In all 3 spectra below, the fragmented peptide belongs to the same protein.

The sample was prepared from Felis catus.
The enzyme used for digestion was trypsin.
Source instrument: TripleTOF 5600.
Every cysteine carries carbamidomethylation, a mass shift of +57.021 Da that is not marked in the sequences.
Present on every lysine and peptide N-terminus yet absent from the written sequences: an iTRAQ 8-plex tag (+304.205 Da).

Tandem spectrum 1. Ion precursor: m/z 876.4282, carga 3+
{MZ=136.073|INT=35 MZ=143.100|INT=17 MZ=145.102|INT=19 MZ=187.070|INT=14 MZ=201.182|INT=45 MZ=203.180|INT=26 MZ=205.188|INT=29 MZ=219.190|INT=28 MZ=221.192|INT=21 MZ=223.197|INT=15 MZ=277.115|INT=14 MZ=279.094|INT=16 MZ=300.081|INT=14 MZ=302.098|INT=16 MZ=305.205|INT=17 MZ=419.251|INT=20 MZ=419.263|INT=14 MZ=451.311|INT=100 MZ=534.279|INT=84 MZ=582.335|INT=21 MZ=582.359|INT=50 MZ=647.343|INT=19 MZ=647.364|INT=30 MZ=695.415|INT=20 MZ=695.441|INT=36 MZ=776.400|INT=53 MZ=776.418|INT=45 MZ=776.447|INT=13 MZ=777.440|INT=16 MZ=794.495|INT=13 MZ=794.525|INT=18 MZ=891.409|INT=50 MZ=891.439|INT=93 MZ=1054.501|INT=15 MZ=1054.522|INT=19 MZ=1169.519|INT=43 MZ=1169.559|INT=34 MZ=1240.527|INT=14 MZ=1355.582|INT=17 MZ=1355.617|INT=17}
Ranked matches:
* NDLEDYDADSDFEVLMK (99%)
Ions assigned:
y1	451.311
y2	582.359
y3	695.441
y4	794.525
b1	419.251
b2	534.279
b3	647.364
b4	776.418
b5	891.439
b6	1054.501
b7	1169.519
b9	1355.582
int DA	187.070
int DAD	302.098
immonium Y	136.073

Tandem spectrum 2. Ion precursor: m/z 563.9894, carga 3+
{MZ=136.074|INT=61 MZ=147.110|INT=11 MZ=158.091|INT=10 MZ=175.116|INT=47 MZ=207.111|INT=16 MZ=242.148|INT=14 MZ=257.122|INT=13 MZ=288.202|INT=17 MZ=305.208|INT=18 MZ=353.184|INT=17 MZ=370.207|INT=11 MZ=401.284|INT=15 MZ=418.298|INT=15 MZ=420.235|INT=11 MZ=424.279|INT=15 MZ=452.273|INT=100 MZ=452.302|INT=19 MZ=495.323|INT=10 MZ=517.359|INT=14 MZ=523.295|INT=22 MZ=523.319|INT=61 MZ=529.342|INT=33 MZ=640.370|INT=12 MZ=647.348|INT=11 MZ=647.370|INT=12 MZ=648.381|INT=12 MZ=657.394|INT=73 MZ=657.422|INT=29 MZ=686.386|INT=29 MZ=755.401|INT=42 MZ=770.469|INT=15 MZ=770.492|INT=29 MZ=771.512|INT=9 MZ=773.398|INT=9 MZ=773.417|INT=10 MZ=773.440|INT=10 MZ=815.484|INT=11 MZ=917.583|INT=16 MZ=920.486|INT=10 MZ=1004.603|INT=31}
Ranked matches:
* FAYSFLQQLIR (99%)
Ions assigned:
y1	175.116
y2	288.202
y3	401.284
y4	529.342
y5	657.394
y6	770.492
y8	1004.603
b1	452.273
b2	523.319
b3	686.386
b4	773.417
b5	920.486
y1-NH3	158.091
y5-NH3	640.370
b4-H2O	755.401
a1	424.279
a2	495.323
int LQ	242.148
int QQ	257.122
int LQQ	370.207
immonium Y	136.074

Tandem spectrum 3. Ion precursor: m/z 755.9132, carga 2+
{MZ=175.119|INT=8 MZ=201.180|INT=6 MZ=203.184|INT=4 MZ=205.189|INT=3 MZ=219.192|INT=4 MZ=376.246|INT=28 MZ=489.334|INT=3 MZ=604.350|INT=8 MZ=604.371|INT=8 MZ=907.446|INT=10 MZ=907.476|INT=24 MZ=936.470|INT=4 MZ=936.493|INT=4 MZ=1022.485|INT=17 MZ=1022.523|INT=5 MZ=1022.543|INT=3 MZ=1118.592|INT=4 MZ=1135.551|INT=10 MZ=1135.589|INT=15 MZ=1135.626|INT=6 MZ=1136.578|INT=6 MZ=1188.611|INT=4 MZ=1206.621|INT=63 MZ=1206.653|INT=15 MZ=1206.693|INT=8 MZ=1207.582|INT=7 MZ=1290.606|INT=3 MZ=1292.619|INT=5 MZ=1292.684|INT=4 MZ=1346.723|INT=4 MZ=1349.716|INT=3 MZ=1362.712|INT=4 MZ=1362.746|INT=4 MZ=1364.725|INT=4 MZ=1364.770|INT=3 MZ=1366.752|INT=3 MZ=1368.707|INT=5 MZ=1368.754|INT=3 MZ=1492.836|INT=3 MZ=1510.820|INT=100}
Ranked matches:
* AIDMSNVTLSR (99%)
Ions assigned:
y1	175.119
y8	907.476
y9	1022.485
y10	1135.589
b1	376.246
b2	489.334
b3	604.371
b6	936.470
b8	1136.578
b8-H2O	1118.592
parent	1510.820

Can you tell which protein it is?
Ryanodine receptor 2 (RYR2, A0ABI7YEV1).